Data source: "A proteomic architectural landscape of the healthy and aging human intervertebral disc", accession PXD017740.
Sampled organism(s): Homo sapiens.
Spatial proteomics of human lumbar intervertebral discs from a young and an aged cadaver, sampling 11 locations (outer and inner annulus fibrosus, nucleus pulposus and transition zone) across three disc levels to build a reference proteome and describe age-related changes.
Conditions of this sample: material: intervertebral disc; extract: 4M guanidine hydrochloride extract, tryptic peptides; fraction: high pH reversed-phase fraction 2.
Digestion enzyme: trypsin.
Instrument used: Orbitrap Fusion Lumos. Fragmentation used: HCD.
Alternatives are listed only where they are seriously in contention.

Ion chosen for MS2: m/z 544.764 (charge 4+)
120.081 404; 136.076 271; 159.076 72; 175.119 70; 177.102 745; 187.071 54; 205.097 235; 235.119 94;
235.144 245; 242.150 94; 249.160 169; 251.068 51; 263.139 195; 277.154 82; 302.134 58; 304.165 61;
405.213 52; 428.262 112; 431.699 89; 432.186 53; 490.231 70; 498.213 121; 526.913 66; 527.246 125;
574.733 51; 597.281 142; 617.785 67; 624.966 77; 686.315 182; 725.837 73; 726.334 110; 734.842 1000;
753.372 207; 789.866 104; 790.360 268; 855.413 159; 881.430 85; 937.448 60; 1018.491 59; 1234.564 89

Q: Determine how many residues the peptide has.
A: The peptide has 18 residues.

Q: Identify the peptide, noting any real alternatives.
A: GFVYLQPHSEHQGVVYC[+57.0215]R (0.99)

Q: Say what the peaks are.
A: 120.081 [imm(F)], 136.076 [imm(Y)], 175.119 [y1], 177.102 [a2], 205.097 [b2], 235.119 [PH internal], 235.144 [VY-28 internal], 242.150 [LQ internal], 249.160 [YL-28 internal], 263.139 [VY internal], 277.154 [YL internal], 304.165 [b3], 405.213 [YLQ internal], 490.231 [y12(3+)], 498.213 [y3], 597.281 [y4], 617.785 [y10(2+)], 624.966 [y15(3+)], 686.315 [y11(2+)], 725.837 [y12-18(2+)], 726.334 [y12-17(2+)], 734.842 [y12(2+)], 753.372 [y6], 789.866 [y13-18(2+)], 790.360 [y13-17(2+)], 855.413 [y14(2+)], 881.430 [y7], 1018.491 [y8], 1234.564 [y10]

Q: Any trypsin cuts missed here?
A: No missed cleavages.

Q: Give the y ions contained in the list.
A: y1, y3, y4, y6, y7, y8, y10, y11, y12, y14 and y15.

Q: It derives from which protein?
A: Platelet-derived growth factor receptor-like protein (PDGFRL, Q15198), residues 230 to 247.